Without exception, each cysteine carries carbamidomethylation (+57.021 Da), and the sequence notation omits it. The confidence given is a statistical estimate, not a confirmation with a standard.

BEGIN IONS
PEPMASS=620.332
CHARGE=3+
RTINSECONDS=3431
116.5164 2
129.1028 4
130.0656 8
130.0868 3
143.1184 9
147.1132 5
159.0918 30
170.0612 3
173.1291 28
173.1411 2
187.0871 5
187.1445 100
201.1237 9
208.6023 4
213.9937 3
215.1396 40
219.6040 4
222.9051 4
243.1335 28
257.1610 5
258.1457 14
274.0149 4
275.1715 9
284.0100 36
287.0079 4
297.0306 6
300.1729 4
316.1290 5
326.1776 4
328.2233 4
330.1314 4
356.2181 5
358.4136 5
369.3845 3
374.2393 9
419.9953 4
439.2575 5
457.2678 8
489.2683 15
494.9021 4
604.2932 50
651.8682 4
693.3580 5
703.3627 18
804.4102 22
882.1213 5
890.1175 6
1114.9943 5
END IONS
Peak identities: 147.11 (y(1) +K), 275.17 (y(2) +Q), 374.24 (y(3) +V), 489.27 (y(4) +D), 604.29 (y(5) +D), 703.36 (y(6) +V), 804.41 (y(7) +T), 215.14 (b(2) +TL), 328.22 (b(3) +I), 457.27 (b(4) +E), 129.10 (y(1)-H2O), 130.09 (y(1)-NH3), 257.16 (y(2)-H2O), 258.15 (y(2)-NH3), 693.36 (y(12)-NH3++), 439.26 (b(4)-H2O), 187.14 (a(2)), 173.13 (internal TV-CO), 201.12 (internal TV), 243.13 (internal IE), 300.17 (internal LW), 316.13 (internal WE), 330.13 (internal VDD), 356.22 (internal LIE), 159.09 (Imm-W)
Peptide: TLIELWEGLTVDDVQK
Reliability: very high
PTMs: none
Elemental formula: C84H135N19O28
Intensity explained: 76%
Backbone bonds with an ion: 10 of 15
Protein: Succinyl-CoA:3-ketoacid coenzyme A transferase 1, mitochondrial (OXCT1, P55809)
Residues: 485-500
Species: Homo sapiens

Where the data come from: Species: Homo sapiens. Fragmentation was done with HCD.